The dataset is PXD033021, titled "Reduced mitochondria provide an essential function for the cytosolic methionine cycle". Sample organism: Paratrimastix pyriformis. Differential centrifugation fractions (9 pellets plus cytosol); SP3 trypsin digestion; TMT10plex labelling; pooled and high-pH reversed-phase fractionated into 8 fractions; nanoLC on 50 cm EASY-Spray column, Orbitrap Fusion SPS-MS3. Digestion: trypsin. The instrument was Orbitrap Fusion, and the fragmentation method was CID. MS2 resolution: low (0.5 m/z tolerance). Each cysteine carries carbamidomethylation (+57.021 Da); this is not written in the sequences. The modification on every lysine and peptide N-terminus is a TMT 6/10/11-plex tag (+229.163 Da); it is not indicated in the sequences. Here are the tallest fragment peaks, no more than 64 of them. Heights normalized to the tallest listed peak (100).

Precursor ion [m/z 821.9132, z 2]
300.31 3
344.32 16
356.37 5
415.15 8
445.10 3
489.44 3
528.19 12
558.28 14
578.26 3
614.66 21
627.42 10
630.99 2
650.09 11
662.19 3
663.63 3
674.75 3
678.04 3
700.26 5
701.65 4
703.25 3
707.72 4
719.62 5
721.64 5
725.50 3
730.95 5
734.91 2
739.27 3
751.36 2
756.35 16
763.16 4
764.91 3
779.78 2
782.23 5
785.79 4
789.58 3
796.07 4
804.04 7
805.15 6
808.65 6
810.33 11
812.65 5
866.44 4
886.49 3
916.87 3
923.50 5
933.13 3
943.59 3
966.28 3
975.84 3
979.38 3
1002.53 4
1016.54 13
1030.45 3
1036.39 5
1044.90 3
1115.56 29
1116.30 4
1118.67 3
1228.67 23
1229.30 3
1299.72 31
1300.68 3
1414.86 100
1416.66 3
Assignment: YCFGCVVIADPL
Confidence: confident, 99%
Alternatives: -
Formula: C72[13C]4H116N15[15N]O20S2
Mass error: +1.3 ppm
Matched intensity: 52%
Backbone bonds with an ion: 7 of 11
From protein: Ubiquitin-activating enzyme E1 1 (PAPYR_214, A0ABQ8UWM5)
Taxon: Paratrimastix pyriformis
Observed mass: 1641.812 Da
Termini: one end was not made by the enzyme
Identified fragments: y3 = 344.32 | y4 = 415.15 | y5 = 528.19 | y6 = 627.42 | b3 = 700.26 | b4-H2O = 739.27 | y8 = 886.49 | y9 = 943.59 | b6 = 1016.54 | b7 = 1115.56 | b8 = 1228.67 | b9 = 1299.72 | b9+i = 1300.68 | b10 = 1414.86